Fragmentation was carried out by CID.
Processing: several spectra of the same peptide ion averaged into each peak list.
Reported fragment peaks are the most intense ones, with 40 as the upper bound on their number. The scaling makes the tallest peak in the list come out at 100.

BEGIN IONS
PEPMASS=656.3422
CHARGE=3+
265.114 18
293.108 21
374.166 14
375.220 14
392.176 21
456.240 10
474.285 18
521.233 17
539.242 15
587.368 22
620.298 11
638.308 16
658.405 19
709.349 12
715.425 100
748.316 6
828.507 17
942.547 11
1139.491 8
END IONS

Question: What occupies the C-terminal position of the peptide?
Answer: Lysine (K).

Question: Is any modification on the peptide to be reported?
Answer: Modifications to report: none.

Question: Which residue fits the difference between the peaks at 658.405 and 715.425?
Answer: The gap equals 57.020 and corresponds to glycine (G), which has a residue mass of 57.021.

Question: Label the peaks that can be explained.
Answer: 375.220 [y3], 474.285 [y4], 587.368 [y5], 658.405 [y6], 715.425 [y7], 828.507 [y8], 942.547 [y9], 293.108 [b2], 392.176 [b3], 539.242 [b4], 638.308 [b5], 709.349 [b6], 1139.491 [b10], 374.166 [b3-H2O], 521.233 [b4-H2O], 620.298 [b5-H2O], 265.114 [a2]

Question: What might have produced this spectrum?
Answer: EYVFVANSDNLGAIVDIK
ID confidence: 0.99
Lower-ranked matches: none in contention